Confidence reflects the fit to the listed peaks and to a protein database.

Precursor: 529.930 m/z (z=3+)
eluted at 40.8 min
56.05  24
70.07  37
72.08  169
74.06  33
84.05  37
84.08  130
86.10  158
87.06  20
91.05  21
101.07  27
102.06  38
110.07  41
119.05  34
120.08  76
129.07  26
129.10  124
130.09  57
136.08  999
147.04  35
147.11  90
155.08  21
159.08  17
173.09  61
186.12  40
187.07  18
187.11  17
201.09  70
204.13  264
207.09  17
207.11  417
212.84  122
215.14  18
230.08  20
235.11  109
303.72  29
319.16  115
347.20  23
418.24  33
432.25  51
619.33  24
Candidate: YAGGDNAGHTLVIDGK - high
Modified residues: none
Formula: C68H106N20O24
Calculated mass: 1586.7689 Da
Intensity explained: 80%
Cleavages seen: 5 of 15
Protein's organism: Fructobacillus tropaeoli
Stretches of unproven order: Y1-A2, G3-V12
Marked peaks:
ion	m/z
immonium Y	136.08
a2	207.11
y2	204.13
immonium V	72.08
immonium L/I	86.10
immonium K-NH3	84.08
y1-H2O	129.10
y3	319.16
b2	235.11
y1	147.11
y1-NH3	130.09
y4	432.25
immonium H	110.07
y2-H2O	186.12
y1++	74.06
internal AG-CO	101.07
internal AG	129.07
internal DN	230.08
immonium N	87.06
internal TL	215.14
y2-NH3	187.11

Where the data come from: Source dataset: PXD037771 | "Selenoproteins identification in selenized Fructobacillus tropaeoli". Sample from Fructobacillus tropaeoli. Experimental condition: strain: CRL 2034; material: cell-free extract; medium: MRSf; time: 24 h growth; extract: size-exclusion chromatography selenium peak fraction, trypsin digest. Protease used: trypsin. Recorded with HCD fragmentation (instrument: Q Exactive HF).